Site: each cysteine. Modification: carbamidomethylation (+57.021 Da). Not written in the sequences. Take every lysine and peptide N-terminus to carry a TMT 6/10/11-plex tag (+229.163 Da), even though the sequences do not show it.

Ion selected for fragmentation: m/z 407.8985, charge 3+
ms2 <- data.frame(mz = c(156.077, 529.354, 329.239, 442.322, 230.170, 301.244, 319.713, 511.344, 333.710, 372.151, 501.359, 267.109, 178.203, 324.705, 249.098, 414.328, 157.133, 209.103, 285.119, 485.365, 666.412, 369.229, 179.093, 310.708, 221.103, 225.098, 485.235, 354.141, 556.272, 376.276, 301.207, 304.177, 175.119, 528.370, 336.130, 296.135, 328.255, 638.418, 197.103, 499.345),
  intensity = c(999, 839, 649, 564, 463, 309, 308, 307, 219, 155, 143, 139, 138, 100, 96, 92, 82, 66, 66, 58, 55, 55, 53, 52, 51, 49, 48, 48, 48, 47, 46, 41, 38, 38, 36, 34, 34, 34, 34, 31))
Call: VISHAISEH (confidence 0.99)
Molecular formula: C51[13C]4H89N14[15N]O16
Mass error: +1.7 ppm
Explained intensity: 83%
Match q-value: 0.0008
Protein: Carbamoyl-phosphate synthase [ammonia], mitochondrial (Cps1, Q8C196)
Location: 1187-1195
Taxon: Mus musculus
Cleavage: one end was not made by the enzyme
Residues whose order the peaks leave open: none
Peak identities:
156.077 → y1
285.119 → y2
372.151 → y3
485.235 → y4
556.272 → y5
329.239 → b1
442.322 → b2
529.354 → b3
666.412 → b4
333.710 → b4(2+)
369.229 → b5(2+)
267.109 → y2-H2O
354.141 → y3-H2O
511.344 → b3-H2O
324.705 → b4-H2O(2+)
301.244 → a1
414.328 → a2
501.359 → a3
638.418 → a4
197.103 → internal SH-CO
209.103 → internal HA
225.098 → internal SH
296.135 → internal SHA
230.170 → whole tag

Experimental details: Source species: Mus musculus. The proteins had been digested by trypsin. Data were collected with HCD fragmentation on Orbitrap Fusion Lumos.